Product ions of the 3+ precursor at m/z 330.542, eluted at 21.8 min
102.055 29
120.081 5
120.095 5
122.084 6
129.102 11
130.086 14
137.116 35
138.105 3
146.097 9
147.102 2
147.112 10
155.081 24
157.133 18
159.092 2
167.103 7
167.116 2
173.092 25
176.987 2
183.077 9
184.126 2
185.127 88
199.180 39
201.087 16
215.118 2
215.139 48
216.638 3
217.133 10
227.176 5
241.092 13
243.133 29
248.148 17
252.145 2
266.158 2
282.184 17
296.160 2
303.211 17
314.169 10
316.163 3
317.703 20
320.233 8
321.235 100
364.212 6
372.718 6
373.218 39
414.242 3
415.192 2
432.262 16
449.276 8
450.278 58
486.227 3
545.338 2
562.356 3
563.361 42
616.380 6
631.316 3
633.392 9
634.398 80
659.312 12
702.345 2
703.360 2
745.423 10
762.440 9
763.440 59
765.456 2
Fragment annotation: 185.13 -> y1, 321.24 -> y2, 450.28 -> y3, 563.36 -> y4, 282.18 -> y4 2+, 634.40 -> y5, 317.70 -> y5 2+, 763.44 -> y6, 227.18 -> b2, 167.12 -> y1-H2O, 216.64 -> y3-H2O 2+, 745.42 -> y6-H2O, 373.22 -> y6-H2O 2+, 199.18 -> a2, 173.09 -> EA-CO internal, 183.08 -> EA-H2O internal, 201.09 -> EA internal, 215.14 -> IE-CO internal, 243.13 -> IE internal, 248.15 -> EK[+8.0142]-H2O internal, 266.16 -> EK[+8.0142] internal, 296.16 -> IEA-H2O internal, 314.17 -> IEA internal, 102.06 -> imm E
Putative IDs:
- LIEALEK[+8.0142]R[+10.0083], probability 0.99
Formula: C31[13C]12H78N6[15N]6O13
Theoretical neutral mass: 988.6036 Da
Explained intensity: 71%
Bonds covered: 6 of 7
Precursor neutral mass: 988.604 Da
Residues whose order the peaks leave open: none

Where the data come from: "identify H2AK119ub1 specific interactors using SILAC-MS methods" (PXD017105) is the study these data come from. The sample is from Homo sapiens. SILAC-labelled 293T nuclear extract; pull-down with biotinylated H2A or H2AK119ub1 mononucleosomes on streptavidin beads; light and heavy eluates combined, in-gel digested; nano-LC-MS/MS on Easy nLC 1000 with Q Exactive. Sample details: strain: HEK293T; material: nuclear extract pull-down; extract: mononucleosome pull-down, in-gel digest; bait: H2AK119ub1 mononucleosome and unmodified H2A mononucleosome mixed. Protease: trypsin. MS2 spectra: HCD, acquired on Q Exactive.